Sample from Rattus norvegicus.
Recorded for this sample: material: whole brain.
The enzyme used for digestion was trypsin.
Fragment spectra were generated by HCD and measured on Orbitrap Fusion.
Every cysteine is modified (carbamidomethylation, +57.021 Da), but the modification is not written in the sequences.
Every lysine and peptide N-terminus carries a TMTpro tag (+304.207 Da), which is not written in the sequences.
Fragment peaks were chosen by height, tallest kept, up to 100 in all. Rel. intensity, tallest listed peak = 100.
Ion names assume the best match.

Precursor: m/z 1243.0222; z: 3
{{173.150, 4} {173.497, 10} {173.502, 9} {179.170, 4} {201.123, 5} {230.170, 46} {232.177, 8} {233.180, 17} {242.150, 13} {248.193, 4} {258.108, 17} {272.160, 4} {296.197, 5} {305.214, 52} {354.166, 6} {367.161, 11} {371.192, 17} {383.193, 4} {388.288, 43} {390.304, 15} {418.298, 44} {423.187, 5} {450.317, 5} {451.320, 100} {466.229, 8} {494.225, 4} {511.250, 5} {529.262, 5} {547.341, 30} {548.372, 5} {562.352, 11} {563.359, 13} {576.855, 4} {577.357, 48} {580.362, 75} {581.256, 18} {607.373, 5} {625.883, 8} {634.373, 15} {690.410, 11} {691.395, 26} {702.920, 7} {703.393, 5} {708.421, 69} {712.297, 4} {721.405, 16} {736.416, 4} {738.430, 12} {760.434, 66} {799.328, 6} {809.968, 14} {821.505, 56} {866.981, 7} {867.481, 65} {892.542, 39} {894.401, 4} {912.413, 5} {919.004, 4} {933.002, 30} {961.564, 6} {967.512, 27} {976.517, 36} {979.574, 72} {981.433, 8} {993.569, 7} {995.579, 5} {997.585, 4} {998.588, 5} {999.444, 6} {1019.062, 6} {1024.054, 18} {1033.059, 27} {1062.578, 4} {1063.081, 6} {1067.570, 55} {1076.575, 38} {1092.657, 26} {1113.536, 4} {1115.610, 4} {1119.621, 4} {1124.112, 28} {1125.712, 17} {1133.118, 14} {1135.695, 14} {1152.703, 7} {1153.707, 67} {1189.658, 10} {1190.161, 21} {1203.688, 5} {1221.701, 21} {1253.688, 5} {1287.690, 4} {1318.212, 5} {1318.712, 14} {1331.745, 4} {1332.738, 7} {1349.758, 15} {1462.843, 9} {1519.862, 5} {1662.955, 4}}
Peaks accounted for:
y1	451.320
y2	580.362
y3	708.421
y4	821.505
y5	892.542
y6	979.574
y7	1092.657
y8	1221.701
y9	1349.758
y10	1462.843
y12	1662.955
y21^2	1287.690
b1	418.298
b2	547.341
b3	634.373
b4	721.405
b5	1153.707
b5^2	577.357
b6^2	625.883
b8^2	702.920
b9	1519.862
b9^2	760.434
b10^2	809.968
b11^2	867.481
b12^2	933.002
b13^2	976.517
b14^2	1033.059
b15^2	1076.575
b16^2	1133.118
b17^2	1189.658
b18^2	1253.688
b19^2	1318.212
y2-18	562.352
y3-18	690.410
y3-17	691.395
y6-18	961.564
y8-18	1203.688
y9-18	1331.745
y9-17	1332.738
b4-18	703.393
b5-18	1135.695
b13-18^2	967.512
b14-18^2	1024.054
b15-18^2	1067.570
b16-18^2	1124.112
a1	390.304
a5	1125.712
internal SL	201.123
internal LQ	242.150
internal QE	258.108
internal ISA	272.160
internal PPGD	367.161
internal LQE	371.192
internal PPGDV	466.229
internal PPGDVD	581.256
internal SSK	607.373
internal ESSK	736.416
cleaved tag	305.214
b17^2 13C	1190.161
b19^2 13C	1318.712
ID: LESSKPPGDVDMSLSLLQEISALQEK [near certain, 99%]
Modified residues: only the fixed ones; Cleavages seen: 24 of 25; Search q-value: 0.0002; Observed mass: 3726.045 Da